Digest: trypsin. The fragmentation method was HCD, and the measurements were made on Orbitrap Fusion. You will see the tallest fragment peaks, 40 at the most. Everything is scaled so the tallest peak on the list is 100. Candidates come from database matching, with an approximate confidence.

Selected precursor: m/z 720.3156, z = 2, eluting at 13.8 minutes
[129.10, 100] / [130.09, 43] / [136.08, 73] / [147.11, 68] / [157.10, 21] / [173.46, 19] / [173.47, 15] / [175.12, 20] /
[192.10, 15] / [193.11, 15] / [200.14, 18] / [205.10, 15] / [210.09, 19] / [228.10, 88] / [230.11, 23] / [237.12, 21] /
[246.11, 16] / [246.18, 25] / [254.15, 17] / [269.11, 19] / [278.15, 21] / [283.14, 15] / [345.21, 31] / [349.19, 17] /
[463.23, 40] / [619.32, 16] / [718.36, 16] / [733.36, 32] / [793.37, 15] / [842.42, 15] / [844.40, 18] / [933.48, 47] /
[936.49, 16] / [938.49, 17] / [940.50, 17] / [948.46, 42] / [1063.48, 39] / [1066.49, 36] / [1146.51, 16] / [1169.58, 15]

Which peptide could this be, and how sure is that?
GSTMDSQNGVNAMK (prob. 99%)

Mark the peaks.
y1-H2O 129.10
b3-H2O 228.10
y1 147.11
y1-NH3 130.09
y9 948.46
y4 463.23
y10 1063.48
y7 733.36
y2 278.15
y8-NH3 844.40
y3 349.19
y6 619.32
b3 246.11

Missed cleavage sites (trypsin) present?
None.

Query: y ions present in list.
y1, y2, y3, y4, y6, y7, y9 and y10.

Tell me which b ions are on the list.
b3.

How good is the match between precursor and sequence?
The calculated m/z is 720.3163, so the error is -1.0 ppm.